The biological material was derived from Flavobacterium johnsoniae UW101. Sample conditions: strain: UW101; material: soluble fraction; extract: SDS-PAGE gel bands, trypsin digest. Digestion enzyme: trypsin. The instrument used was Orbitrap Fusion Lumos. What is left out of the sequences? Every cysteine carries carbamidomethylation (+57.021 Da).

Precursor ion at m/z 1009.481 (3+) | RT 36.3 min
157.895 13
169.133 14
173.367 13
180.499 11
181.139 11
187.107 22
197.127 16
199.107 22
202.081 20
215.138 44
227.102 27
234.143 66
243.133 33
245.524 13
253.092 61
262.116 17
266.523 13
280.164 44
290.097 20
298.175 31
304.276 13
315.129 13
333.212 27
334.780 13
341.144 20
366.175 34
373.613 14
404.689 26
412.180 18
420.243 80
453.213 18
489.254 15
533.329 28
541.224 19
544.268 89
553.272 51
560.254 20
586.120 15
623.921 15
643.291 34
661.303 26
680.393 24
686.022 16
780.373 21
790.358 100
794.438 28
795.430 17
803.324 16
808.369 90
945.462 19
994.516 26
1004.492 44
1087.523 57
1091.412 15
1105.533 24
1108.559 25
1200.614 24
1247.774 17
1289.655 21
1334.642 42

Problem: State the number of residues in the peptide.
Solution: It has 28 residues.

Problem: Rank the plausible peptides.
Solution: {"DHIGHTFPVTLANSDSPENAENFISVSK": "99%"}

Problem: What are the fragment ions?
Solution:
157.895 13 unknown
169.133 14 internal-PV-CO
173.367 13 unknown
180.499 11 unknown
181.139 11 unknown
187.107 22 internal-SV
197.127 16 internal-PV
199.107 22 internal-PE-CO
202.081 20 internal-NS
215.138 44 internal-TL
227.102 27 internal-PE
234.143 66 y2
243.133 33 unknown
245.524 13 unknown
253.092 61 b2
262.116 17 internal-NF
266.523 13 unknown
280.164 44 internal-PVT-H2O
290.097 20 internal-SDS
298.175 31 internal-PVT
304.276 13 unknown
315.129 13 internal-ENA
333.212 27 y3
334.780 13 unknown
341.144 20 internal-PEN
366.175 34 b3
373.613 14 unknown
404.689 26 b7(2+)
412.180 18 internal-PENA
420.243 80 y4
453.213 18 b8(2+)
489.254 15 y9-NH3(2+)
533.329 28 y5
541.224 19 internal-PENAE
544.268 89 b10-H2O(2+)
553.272 51 b10(2+)
560.254 20 b5
586.120 15 unknown
623.921 15 unknown
643.291 34 b6-H2O
661.303 26 b6
680.393 24 y6
686.022 16 unknown
780.373 21 a7
790.358 100 b7-H2O
794.438 28 y7
795.430 17 unknown
803.324 16 unknown
808.369 90 b7
945.462 19 unknown
994.516 26 y9
1004.492 44 b9
1087.523 57 b10-H2O
1091.412 15 unknown
1105.533 24 b10
1108.559 25 y10
1200.614 24 b11-H2O
1247.774 17 unknown
1289.655 21 b12
1334.642 42 y12

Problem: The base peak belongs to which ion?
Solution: The peak at m/z 790.358 is the ion b7-H2O, which here means the first 7 residues (DHIGHTF), charge 1+ after loss of water.

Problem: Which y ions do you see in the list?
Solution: y2, y3, y4, y5, y6, y7, y9, y10 and y12.

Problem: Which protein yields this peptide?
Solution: GCN5-related N-acetyltransferase (Fjoh_0949, A5FLD3), residues 28 to 55.

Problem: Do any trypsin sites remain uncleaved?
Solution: None present.